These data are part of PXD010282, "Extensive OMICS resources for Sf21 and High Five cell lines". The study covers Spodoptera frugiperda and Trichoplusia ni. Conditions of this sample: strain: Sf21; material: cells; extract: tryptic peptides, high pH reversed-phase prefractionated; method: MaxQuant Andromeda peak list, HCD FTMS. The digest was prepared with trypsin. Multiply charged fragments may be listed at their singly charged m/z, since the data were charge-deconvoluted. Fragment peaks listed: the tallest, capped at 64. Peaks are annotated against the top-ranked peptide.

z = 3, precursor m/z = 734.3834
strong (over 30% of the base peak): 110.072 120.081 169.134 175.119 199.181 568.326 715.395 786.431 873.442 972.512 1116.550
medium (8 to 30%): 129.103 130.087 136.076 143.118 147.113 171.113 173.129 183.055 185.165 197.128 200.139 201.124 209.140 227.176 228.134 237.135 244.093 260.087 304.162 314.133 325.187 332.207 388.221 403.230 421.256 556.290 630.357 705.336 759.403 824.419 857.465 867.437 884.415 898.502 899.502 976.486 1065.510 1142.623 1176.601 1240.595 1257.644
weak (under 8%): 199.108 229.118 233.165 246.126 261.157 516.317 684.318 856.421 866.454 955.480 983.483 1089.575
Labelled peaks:
110.072  imm H
120.081  imm F
143.118  GI-CO internal
171.113  GI internal
175.119  y1
200.139  NL-CO internal
201.124  VE-CO internal
209.140  a2
228.134  NL internal
229.118  VE internal
237.135  b2
244.093  NE internal
260.087  SDG internal
304.162  y2
332.207  b3-H2O
403.230  y3
421.256  b4
516.317  y4
568.326  b5
630.357  y5
715.395  b6
759.403  y6
786.431  b7
856.421  y7-NH3
857.465  b8
873.442  y7
955.480  y8-NH3
972.512  y8
1116.550  b11
1142.623  y10
1257.644  y11
Peptide call: HVLAFFAASDGIVNENLVER
ID confidence: 99%
Monoisotopic mass: 2200.1277 Da; Error: +0.3 ppm; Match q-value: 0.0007; Measured neutral mass: 2200.128 Da; Order taken from the database: H1-V2, L3-A4